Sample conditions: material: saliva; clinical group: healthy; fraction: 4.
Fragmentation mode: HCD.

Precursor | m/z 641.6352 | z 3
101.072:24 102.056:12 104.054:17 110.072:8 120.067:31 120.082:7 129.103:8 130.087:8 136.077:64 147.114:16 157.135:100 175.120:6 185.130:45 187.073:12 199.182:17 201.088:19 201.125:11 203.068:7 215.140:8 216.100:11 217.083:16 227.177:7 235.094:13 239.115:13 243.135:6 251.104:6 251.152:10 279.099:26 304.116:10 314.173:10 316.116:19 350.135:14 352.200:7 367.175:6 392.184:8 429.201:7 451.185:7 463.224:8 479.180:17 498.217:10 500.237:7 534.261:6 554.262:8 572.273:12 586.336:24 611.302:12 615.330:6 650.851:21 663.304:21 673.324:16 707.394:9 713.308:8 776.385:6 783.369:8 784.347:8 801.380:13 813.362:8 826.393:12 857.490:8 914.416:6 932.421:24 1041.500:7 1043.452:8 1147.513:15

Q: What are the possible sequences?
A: ALYDAELSQMQTHISDT - high, 99%

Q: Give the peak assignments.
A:
101.072 → imm(Q)
102.056 → y_1-H2O
104.054 → imm(M)
110.072 → imm(H)
120.067 → y_1
136.077 → imm(Y)
157.135 → a_2
185.130 → b_2
187.073 → internal DA
201.088 → internal AE
201.125 → internal LS
203.068 → internal SD
215.140 → internal EL-CO
216.100 → internal SQ
217.083 → y_2-H2O
235.094 → y_2
239.115 → internal TH
243.135 → internal EL
251.104 → internal YD-CO
251.152 → internal HI
279.099 → internal YD
304.116 → y_3-H2O
314.173 → internal AEL
316.116 → internal DAE
350.135 → internal YDA
352.200 → internal THI
367.175 → internal QTH
392.184 → y_7-H2O^2+
429.201 → internal DAEL
463.224 → b_4
479.180 → internal YDAE
498.217 → internal MQTH
534.261 → b_5
554.262 → y_5-H2O
572.273 → y_5
663.304 → b_6
673.324 → y_6
776.385 → b_7
783.369 → y_7-H2O
784.347 → y_7-NH3
801.380 → y_7
914.416 → y_8-H2O
932.421 → y_8
1043.452 → y_9-NH3
1147.513 → y_10